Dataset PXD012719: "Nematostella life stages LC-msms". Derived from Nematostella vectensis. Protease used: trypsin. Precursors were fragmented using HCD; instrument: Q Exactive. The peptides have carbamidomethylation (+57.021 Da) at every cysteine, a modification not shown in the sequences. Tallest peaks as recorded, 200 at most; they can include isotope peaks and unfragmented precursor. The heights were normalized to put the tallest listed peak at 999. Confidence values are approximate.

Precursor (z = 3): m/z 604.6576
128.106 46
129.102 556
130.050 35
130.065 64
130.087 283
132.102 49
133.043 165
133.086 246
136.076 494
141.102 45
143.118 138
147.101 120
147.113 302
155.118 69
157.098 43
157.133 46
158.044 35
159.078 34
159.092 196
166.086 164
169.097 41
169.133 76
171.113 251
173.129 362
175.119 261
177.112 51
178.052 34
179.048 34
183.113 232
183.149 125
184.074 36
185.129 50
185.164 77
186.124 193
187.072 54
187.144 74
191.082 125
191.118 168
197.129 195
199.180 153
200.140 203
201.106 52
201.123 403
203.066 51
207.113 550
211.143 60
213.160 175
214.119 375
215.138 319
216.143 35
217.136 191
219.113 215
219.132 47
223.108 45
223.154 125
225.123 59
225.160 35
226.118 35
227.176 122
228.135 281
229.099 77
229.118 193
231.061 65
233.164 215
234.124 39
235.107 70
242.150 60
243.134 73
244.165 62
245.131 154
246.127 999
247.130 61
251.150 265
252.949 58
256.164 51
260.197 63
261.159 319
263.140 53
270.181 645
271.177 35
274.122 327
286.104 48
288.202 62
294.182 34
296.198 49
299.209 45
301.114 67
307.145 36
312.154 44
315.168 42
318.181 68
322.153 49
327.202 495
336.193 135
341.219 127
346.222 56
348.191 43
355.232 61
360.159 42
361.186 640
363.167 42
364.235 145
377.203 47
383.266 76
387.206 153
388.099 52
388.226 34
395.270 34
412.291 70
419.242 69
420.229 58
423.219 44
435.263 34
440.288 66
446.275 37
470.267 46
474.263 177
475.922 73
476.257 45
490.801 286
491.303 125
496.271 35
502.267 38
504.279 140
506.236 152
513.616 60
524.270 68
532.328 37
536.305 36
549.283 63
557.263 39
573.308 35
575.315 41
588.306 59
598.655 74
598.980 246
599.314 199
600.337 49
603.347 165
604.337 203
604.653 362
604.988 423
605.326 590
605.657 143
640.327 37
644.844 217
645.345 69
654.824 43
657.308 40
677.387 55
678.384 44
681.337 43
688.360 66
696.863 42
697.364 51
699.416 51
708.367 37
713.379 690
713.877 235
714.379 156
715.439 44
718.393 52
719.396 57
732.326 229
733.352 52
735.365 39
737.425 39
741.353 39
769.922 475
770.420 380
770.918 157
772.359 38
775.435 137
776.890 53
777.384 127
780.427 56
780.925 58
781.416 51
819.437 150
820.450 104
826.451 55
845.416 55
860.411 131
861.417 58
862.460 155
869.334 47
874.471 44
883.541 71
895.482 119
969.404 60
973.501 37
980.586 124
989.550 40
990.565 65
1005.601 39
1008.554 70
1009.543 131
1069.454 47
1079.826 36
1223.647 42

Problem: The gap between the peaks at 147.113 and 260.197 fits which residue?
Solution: Difference 113.084, in line with leucine or isoleucine (L/I) (residue mass 113.084).

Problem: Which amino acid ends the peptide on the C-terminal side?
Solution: Lysine, symbol K.

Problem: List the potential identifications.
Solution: CLLHLLDRLEECLK, 99%

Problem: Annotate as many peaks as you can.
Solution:
m/z 129.102: y1-H2O
m/z 130.087: y1-NH3
m/z 133.043: a1
m/z 147.113: y1
m/z 246.127: a2
m/z 247.130: a2 isotope
m/z 260.197: y2
m/z 274.122: b2
m/z 364.235: internal-LLH
m/z 387.206: b3
m/z 420.229: y3
m/z 475.922: y11+++
m/z 476.257: y11+++ isotope
m/z 496.271: a4
m/z 513.616: y12+++
m/z 524.270: b4
m/z 588.306: y9++
m/z 598.655: precursor-H2O+++
m/z 598.980: precursor-NH3+++
m/z 599.314: precursor-NH3+++ isotope
m/z 604.653: precursor+++
m/z 604.988: precursor+++ isotope
m/z 605.326: precursor+++ 2nd isotope
m/z 605.657: precursor+++ 3rd isotope
m/z 644.844: y10++
m/z 645.345: y10++ isotope
m/z 688.360: b11-NH3++
m/z 696.863: b11++
m/z 697.364: b11++ isotope
m/z 713.379: y11++
m/z 713.877: y11++ isotope
m/z 714.379: y11++ 2nd isotope
m/z 769.922: y12++
m/z 770.420: y12++ isotope
m/z 770.918: y12++ 2nd isotope
m/z 776.890: b12++